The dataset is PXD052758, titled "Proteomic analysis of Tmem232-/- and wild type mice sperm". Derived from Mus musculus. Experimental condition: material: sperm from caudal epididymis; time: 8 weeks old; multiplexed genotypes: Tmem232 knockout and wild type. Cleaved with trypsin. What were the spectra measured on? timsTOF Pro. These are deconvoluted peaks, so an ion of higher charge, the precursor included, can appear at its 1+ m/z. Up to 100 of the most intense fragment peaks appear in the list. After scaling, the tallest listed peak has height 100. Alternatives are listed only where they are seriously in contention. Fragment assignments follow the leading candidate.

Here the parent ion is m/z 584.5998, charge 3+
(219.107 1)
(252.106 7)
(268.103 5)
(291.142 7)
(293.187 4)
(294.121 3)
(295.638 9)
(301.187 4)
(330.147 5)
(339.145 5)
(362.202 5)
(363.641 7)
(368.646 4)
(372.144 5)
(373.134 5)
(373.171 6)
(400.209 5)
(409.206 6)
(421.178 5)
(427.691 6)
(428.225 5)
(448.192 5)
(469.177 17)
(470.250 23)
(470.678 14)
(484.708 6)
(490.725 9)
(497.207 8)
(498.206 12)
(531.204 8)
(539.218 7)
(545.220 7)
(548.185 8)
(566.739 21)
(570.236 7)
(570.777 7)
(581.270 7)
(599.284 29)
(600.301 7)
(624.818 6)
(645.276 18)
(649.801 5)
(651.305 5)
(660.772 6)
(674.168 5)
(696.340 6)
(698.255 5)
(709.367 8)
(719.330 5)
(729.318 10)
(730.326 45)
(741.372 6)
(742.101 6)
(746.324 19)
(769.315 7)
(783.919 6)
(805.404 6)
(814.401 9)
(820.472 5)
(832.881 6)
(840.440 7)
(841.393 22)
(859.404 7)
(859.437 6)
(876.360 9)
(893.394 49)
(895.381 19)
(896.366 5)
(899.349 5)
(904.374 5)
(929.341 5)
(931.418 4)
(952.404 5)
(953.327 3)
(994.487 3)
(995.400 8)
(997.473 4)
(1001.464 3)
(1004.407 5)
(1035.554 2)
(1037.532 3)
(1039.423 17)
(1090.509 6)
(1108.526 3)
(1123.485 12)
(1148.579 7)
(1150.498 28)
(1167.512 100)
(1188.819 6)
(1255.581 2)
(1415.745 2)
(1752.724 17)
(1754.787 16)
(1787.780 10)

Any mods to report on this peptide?
Yes. Modification list: carbamidomethylation on C3.

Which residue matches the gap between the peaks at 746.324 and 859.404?
The two peaks differ by 113.080; this matches leucine or isoleucine (L/I), residue mass 113.084.

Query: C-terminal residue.
Arginine, written R.

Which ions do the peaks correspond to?
m/z 470.250: y4
m/z 599.284: y5 +E
m/z 730.326: y6 +M
m/z 893.394: y7 +Y
m/z 832.881: y13^2
m/z 498.206: b4
m/z 645.276: b5 +F
m/z 746.324: b6 +T
m/z 859.404: b7 +I
m/z 581.270: y5-18
m/z 291.142: y5-18^2
m/z 876.360: y7-17
m/z 841.393: b7-18
m/z 362.202: internal IFT

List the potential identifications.
SHC[+57.0215]IFTIYMEAHSR
Confidence: confident

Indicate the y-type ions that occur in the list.
y4, y5, y6, y7 and y13.

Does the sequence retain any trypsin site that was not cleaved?
No.

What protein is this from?
Kinesin-like protein KIF9 (Kif9, Q9WV04), residues 216 to 229.